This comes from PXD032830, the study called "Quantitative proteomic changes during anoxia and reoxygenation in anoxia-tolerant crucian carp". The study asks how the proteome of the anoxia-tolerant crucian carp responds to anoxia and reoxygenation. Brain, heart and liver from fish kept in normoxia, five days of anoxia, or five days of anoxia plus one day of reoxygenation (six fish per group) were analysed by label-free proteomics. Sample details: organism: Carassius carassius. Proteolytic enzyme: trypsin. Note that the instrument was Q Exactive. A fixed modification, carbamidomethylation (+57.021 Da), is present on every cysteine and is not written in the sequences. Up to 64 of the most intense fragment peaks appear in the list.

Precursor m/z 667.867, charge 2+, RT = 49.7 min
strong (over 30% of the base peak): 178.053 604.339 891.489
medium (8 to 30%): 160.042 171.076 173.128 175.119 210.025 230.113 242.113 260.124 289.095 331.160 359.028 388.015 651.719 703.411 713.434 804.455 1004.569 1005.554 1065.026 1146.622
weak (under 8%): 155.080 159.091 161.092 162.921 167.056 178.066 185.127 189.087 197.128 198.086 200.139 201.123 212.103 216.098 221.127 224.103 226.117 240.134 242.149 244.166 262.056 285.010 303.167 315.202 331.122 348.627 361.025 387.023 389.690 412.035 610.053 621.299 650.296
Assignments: 175.119 = y1 +R, 604.339 = y6, 703.411 = y7 +V, 804.455 = y8 +T, 891.489 = y9 +S, 1004.569 = y10 +L, 189.087 = b2 +TS, 260.124 = b3 +A, 331.160 = b4 +A, 171.076 = b2-H2O, 242.113 = b3-H2O, 161.092 = a2, 303.167 = a4, 173.128 = int(LS-CO), 185.127 = int(AL), 201.123 = int(LS), 212.103 = int(SAA-H2O), 230.113 = int(SAA)
Shortlist:
1. TSAALSTVGTAISR (very high, 99%)
PTMs: none; Elemental formula: C55H99N17O21; Backbone bonds with an ion: 8 of 13; Measured neutral mass: 1333.719 Da; Order not shown by the fragments: T1-S2, G9-S13